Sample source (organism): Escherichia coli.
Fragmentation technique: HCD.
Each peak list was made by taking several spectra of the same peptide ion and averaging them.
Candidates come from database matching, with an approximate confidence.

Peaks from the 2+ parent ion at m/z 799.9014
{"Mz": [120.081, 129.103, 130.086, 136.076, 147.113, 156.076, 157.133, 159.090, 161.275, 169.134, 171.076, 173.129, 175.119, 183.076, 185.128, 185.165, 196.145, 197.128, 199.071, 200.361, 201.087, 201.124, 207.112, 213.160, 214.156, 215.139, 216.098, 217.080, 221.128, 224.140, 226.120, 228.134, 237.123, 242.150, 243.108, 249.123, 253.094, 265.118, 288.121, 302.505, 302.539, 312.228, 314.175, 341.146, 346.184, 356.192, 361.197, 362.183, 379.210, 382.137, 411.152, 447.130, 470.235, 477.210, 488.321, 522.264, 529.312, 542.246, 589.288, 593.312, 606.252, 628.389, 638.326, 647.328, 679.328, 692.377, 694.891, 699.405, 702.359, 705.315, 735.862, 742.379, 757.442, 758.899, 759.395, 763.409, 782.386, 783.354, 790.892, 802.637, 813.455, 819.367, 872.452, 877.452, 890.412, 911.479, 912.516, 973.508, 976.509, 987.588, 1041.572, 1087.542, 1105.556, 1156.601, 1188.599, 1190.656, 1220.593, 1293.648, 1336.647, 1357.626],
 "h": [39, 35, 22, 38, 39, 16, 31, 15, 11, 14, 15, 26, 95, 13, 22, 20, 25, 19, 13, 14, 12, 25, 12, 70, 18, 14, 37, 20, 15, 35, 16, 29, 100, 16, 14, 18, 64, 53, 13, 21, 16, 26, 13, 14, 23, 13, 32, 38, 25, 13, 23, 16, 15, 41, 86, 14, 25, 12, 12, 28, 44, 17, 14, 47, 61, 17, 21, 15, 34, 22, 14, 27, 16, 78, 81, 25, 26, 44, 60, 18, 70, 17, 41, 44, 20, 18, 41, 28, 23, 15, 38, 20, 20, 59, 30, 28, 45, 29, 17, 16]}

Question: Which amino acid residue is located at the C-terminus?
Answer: Arginine (R).

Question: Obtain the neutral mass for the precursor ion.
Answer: 1597.788 Da, obtained as 2 × (m/z − 1.00728).

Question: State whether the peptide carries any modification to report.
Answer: Yes: oxidation on M12.

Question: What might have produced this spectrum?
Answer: QLHDEVNAVASM(ox)LR
Estimated confidence: very strong, 99%

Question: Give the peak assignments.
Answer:
175.119,y1
214.156,a2
224.140,b2-H2O
242.150,b2
356.192,NAVA internal
361.197,b3-H2O
362.183,b3-NH3
379.210,b3
382.137,HDE internal
477.210,b4-NH3
522.264,y4
529.312,y5-CH4SO
593.312,y5
606.252,b5-NH3
647.328,y12-CH4SO 2+
679.328,y12 2+
692.377,y6
699.405,y7-CH4SO
705.315,b6-NH3
735.862,y13 2+
763.409,y7
790.892,precursor-H2O 2+
813.455,y8-CH4SO
819.367,b7-NH3
877.452,y8
890.412,b8-NH3
912.516,y9-CH4SO
976.509,y9
1041.572,y10-CH4SO
1087.542,y10-H2O
1105.556,y10
1156.601,y11-CH4SO
1220.593,y11
1293.648,y12-CH4SO
1357.626,y12

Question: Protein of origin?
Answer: Propionate--CoA ligase (prpE, P77495), residues 88 to 101.